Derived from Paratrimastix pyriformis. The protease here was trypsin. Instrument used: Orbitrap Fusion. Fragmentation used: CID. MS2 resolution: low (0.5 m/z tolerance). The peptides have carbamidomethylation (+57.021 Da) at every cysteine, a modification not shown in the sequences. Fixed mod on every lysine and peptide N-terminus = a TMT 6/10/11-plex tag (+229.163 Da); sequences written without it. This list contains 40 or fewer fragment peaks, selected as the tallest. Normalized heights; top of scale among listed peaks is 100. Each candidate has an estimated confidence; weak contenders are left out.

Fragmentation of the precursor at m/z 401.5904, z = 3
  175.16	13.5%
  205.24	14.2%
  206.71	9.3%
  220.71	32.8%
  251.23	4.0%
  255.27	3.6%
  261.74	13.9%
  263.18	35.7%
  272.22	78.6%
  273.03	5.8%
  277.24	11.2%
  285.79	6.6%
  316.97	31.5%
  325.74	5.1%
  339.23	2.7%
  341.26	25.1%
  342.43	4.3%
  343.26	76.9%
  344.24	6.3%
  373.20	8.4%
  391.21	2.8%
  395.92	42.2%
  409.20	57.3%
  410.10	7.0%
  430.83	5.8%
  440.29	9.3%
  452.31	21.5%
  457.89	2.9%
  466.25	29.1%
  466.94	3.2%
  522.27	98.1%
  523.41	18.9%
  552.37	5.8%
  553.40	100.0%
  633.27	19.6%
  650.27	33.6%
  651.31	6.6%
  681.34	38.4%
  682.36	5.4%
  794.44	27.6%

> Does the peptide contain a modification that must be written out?
Nope.

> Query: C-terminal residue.
Arginine, symbol R.

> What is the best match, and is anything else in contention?
  LPIQLHPR (confidence 0.99)

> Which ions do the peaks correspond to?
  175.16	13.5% y1
  205.24	14.2% y3++
  206.71	9.3% none
  220.71	32.8% none
  251.23	4.0% none
  255.27	3.6% none
  261.74	13.9% y4++
  263.18	35.7% none
  272.22	78.6% y2
  273.03	5.8% none
  277.24	11.2% b3++
  285.79	6.6% none
  316.97	31.5% none
  325.74	5.1% y5++
  339.23	2.7% none
  341.26	25.1% b4++
  342.43	4.3% none
  343.26	76.9% b1
  344.24	6.3% none
  373.20	8.4% none
  391.21	2.8% y3-H2O
  395.92	42.2% p-H2O+++
  409.20	57.3% y3
  410.10	7.0% y3 isotope
  430.83	5.8% y7++
  440.29	9.3% b2
  452.31	21.5% none
  457.89	2.9% none
  466.25	29.1% b6++
  466.94	3.2% none
  522.27	98.1% y4
  523.41	18.9% y4 isotope
  552.37	5.8% none
  553.40	100.0% b3
  633.27	19.6% none
  650.27	33.6% y5
  651.31	6.6% y5 isotope
  681.34	38.4% b4
  682.36	5.4% b4 isotope
  794.44	27.6% b5

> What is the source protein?
Fe-hydrogenase (PAPYR_8158, A0ABQ8UGQ1), residues 36 to 43; it is shared, with other genes numbering 1.

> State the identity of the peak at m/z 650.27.
Ion y5 is the peak at m/z 650.27: the last 5 residues (QLHPR), charge 1+.